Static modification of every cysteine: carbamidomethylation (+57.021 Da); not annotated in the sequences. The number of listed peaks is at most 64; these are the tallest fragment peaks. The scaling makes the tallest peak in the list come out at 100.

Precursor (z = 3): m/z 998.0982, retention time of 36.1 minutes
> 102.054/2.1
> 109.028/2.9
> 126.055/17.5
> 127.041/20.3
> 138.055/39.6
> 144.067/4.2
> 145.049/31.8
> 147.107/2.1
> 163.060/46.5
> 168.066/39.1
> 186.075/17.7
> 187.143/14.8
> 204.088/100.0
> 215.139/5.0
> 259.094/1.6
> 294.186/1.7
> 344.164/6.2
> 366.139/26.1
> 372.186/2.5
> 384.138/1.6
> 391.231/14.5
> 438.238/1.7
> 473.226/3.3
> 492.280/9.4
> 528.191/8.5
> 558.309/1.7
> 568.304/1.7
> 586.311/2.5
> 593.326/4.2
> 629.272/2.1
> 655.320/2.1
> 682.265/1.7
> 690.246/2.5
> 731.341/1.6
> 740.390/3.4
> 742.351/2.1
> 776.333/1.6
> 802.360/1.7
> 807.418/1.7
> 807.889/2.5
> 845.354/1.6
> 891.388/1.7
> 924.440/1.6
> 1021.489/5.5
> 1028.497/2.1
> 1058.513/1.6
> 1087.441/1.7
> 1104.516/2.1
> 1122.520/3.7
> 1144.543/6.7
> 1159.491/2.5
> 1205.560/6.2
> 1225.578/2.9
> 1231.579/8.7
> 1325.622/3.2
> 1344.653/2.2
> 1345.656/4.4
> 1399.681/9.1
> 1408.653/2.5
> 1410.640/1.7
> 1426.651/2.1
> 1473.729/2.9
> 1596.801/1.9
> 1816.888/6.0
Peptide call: TIEELSSN(HexNAc2Hex6)FTTPFK - probable, 90%
Calculated monoisotopic mass: 2991.2741 Da; Share of listed intensity explained: 64%; Cleavages seen: 8 of 13; Residues the ladder does not order: T1-I2, S6-N8, F13-K14
Fragment assignments:
> 102.054/2.1 imm E
> 109.028/2.9 n/a
> 126.055/17.5 n/a
> 127.041/20.3 n/a
> 138.055/39.6 ox HexNAc fragment
> 144.067/4.2 ox HexNAc fragment
> 145.049/31.8 n/a
> 147.107/2.1 n/a
> 163.060/46.5 n/a
> 168.066/39.1 ox HexNAc-2H2O
> 186.075/17.7 ox HexNAc-H2O
> 187.143/14.8 a2
> 204.088/100.0 ox HexNAc
> 215.139/5.0 b2
> 259.094/1.6 EE internal
> 294.186/1.7 y2
> 344.164/6.2 n/a
> 366.139/26.1 ox HexHexNAc
> 372.186/2.5 n/a
> 384.138/1.6 n/a
> 391.231/14.5 y3
> 438.238/1.7 n/a
> 473.226/3.3 b4
> 492.280/9.4 y4
> 528.191/8.5 ox Hex2HexNAc
> 558.309/1.7 a5
> 568.304/1.7 b5-H2O
> 586.311/2.5 b5
> 593.326/4.2 y5
> 629.272/2.1 n/a
> 655.320/2.1 b6-H2O
> 682.265/1.7 n/a
> 690.246/2.5 n/a
> 731.341/1.6 n/a
> 740.390/3.4 y6
> 742.351/2.1 b7-H2O
> 776.333/1.6 n/a
> 802.360/1.7 n/a
> 807.418/1.7 Y0²⁺
> 807.889/2.5 n/a
> 845.354/1.6 n/a
> 891.388/1.7 n/a
> 924.440/1.6 y8-NH3
> 1021.489/5.5 b9
> 1028.497/2.1 y9
> 1058.513/1.6 n/a
> 1087.441/1.7 n/a
> 1104.516/2.1 b10-H2O
> 1122.520/3.7 b10
> 1144.543/6.7 n/a
> 1159.491/2.5 n/a
> 1205.560/6.2 b11-H2O
> 1225.578/2.9 n/a
> 1231.579/8.7 n/a
> 1325.622/3.2 n/a
> 1344.653/2.2 n/a
> 1345.656/4.4 n/a
> 1399.681/9.1 y12
> 1408.653/2.5 n/a
> 1410.640/1.7 n/a
> 1426.651/2.1 n/a
> 1473.729/2.9 n/a
> 1596.801/1.9 n/a
> 1816.888/6.0 Y1

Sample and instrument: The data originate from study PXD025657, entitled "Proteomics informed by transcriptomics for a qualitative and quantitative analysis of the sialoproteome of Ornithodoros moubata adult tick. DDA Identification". Species: Ornithodoros moubata. Sample details: material: saliva; time: adult. Protease for the digest: trypsin. MS instrument: TripleTOF 6600.